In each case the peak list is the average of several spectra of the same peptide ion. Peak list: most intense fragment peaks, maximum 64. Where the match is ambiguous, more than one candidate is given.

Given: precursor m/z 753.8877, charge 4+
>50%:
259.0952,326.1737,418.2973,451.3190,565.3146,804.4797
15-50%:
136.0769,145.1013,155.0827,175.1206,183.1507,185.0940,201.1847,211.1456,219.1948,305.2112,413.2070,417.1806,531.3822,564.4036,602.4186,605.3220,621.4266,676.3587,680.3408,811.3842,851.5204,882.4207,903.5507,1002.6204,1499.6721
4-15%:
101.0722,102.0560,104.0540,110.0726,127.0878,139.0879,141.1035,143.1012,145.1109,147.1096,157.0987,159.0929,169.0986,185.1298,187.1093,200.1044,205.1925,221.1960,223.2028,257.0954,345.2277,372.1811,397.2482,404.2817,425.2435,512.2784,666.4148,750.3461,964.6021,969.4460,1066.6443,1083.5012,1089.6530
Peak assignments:
- 104.0540: M immonium
- 127.0878: PG-28 internal
- 136.0769: Y immonium
- 155.0827: PG internal
- 157.0987: SP-28 internal
- 169.0986: VS-18 internal
- 175.1206: y1
- 183.1507: PL-28 internal
- 185.0940: SP internal
- 185.1298: LA internal
- 187.1093: VS internal
- 211.1456: PL internal
- 305.2112: whole tag
- 326.1737: PLD internal
- 345.2277: y3
- 397.2482: VSPL internal
- 413.2070: SPLD internal
- 417.1806: PGFD internal
- 418.2973: b1
- 425.2435: PLDV internal
- 531.3822: b2
- 565.3146: y5
- 602.4186: b3
- 680.3408: y6
- 750.3461: y14^2
- 804.4797: b5
- 811.3842: y7
- 882.4207: y8
- 903.5507: b6
- 969.4460: y9
- 1002.6204: b7
- 1083.5012: y10
- 1089.6530: b8
- 1499.6721: y14
ID: (itraq8)-ILASDVVSPLDVPGFDNSAMDGYAVR, 0.99
Modifications: an iTRAQ 8-plex tag on the N-terminus
Protein match: Molybdopterin molybdenumtransferase (moeA, P12281)
Position in protein: 39-64
Taxon: Escherichia coli
Order not shown by the fragments: S4-D5, P9-V12, P13-D16, G22-Y23, A24-V25

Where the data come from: The sample comes from Escherichia coli. Fragmentation | HCD.